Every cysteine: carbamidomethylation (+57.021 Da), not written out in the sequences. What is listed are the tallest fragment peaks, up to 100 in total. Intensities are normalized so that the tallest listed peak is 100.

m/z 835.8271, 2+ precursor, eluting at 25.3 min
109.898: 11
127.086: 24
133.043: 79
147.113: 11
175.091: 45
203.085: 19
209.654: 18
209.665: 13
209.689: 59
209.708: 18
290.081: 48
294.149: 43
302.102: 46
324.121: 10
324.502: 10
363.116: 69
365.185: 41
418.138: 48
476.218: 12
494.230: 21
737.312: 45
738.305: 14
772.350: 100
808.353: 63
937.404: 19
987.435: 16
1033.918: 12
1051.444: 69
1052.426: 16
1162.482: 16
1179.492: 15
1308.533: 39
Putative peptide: AMCEQNEANEEAM(+15.99)K
Estimated probability: 0.99
Other contenders: none in contention
PTMs: oxidation on M13; Formula: C63H103N19O28S3; Precursor error: +0.9 ppm; Share of listed intensity explained: 67%; Backbone bonds with an ion: 11 of 13
Ions assigned:
- immonium C(cam), 133.043
- y1, 147.113
- a2, 175.091
- b2, 203.085
- int(CE), 290.081
- y2, 294.149
- b3, 363.116
- y3, 365.185
- int(CEQ), 418.138
- y4-H2O, 476.218
- y4, 494.230
- y6, 737.312
- y7, 808.353
- y8, 937.404
- y9-CH4SO, 987.435
- y9, 1051.444
- y10-NH3, 1162.482
- y10, 1179.492
- y11, 1308.533

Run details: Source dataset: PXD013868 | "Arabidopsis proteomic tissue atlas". The sample was sourced from Arabidopsis thaliana. Sample details: strain: Columbia-0; genotype: wild type. Proteolysis was carried out with trypsin. Fragmentation: HCD; instrument: Q Exactive HF.